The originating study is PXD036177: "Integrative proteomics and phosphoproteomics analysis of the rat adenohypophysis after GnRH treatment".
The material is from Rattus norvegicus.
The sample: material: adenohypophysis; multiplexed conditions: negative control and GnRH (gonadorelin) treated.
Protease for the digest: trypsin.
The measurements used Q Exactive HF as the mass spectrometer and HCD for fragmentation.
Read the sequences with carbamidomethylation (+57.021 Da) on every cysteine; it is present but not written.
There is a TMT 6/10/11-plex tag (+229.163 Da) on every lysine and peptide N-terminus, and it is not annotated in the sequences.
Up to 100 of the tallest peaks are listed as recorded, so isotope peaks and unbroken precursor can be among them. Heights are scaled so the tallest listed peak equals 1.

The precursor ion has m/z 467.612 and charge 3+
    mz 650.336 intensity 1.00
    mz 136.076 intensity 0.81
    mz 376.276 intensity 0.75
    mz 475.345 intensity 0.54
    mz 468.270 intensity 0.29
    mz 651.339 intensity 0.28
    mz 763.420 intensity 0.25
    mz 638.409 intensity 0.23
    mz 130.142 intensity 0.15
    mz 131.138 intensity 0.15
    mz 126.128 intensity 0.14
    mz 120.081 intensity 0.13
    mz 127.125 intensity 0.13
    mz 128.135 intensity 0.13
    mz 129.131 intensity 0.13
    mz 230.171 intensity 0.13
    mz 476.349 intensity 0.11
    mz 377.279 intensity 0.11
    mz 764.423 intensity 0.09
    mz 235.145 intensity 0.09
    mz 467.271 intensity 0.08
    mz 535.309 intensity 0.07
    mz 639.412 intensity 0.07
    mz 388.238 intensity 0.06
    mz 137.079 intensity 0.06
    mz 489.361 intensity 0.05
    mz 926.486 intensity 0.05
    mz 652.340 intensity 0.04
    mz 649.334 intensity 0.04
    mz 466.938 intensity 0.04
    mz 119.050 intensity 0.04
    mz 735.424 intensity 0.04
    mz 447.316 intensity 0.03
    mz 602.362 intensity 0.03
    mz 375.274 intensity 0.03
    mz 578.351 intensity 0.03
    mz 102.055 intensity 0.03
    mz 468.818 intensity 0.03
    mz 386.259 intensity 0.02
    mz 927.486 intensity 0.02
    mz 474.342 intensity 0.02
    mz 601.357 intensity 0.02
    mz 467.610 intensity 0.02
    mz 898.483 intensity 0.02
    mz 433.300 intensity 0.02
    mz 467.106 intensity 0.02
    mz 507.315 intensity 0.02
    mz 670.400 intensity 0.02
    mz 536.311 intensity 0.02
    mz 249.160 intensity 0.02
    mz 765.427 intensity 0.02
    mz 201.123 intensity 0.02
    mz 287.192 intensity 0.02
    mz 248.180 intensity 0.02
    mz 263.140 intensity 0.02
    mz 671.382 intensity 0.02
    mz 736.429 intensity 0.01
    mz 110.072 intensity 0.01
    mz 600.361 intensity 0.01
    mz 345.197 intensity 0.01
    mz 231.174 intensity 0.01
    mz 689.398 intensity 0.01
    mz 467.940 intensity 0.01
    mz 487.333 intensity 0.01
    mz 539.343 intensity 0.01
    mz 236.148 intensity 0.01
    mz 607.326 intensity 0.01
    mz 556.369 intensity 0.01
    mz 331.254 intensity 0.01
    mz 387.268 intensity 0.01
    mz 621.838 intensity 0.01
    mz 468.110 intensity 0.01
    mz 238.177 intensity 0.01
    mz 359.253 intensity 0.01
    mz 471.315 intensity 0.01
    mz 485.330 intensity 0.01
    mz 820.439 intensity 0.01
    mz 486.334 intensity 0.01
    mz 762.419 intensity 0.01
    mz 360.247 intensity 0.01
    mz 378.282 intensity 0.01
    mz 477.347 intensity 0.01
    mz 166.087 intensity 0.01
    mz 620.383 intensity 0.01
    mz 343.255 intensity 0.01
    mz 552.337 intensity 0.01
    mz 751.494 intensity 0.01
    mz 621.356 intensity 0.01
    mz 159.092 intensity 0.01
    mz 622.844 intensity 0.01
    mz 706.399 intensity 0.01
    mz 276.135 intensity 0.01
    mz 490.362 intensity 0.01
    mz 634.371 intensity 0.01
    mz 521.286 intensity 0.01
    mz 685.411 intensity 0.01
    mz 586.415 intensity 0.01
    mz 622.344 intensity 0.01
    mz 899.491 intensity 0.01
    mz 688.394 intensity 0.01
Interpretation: GTFDIYVK, 0.99
Modified residues: only the fixed ones
Elemental formula: C61[13C]8H107N11[15N]2O17
Calculated mass: 1399.8117 Da
Share of listed intensity explained: 83%
Backbone bonds with an ion: 7 of 7
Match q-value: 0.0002
Protein match: cAMP-dependent protein kinase type II-beta regulatory subunit (Prkar2b, P12369)
Protein positions: 195-202
Species: Rattus norvegicus
Residues the ladder does not order: none
Fragment annotation:
ion	m/z
imm(F)	120.081
tag reporter	126.128
tag reporter	127.125
tag reporter	128.135
tag reporter	129.131
tag reporter	130.142
tag reporter	131.138
imm(Y)	136.076
imm(Y) isotope	137.079
whole tag	230.171
whole tag isotope	231.174
internal YV-CO	235.145
internal YV-CO isotope	236.148
y(2)^2	238.177
internal YV	263.140
b(1)	287.192
y(1)-NH3	359.253
a(2)	360.247
y(1)	376.276
y(1) isotope	377.279
y(1) 2nd isotope	378.282
b(2)	388.238
parent^3	467.610
parent^3 isotope	467.940
y(2)	475.345
y(2) isotope	476.349
y(2) 2nd isotope	477.347
a(3)	507.315
b(3)	535.309
b(3) isotope	536.311
a(4)	622.344
y(3)	638.409
y(3) isotope	639.412
b(4)	650.336
b(4) isotope	651.339
b(4) 2nd isotope	652.340
a(5)	735.424
a(5) isotope	736.429
y(4)	751.494
b(5)	763.420
b(5) isotope	764.423
b(5) 2nd isotope	765.427
a(6)	898.483
a(6) isotope	899.491
b(6)	926.486
b(6) isotope	927.486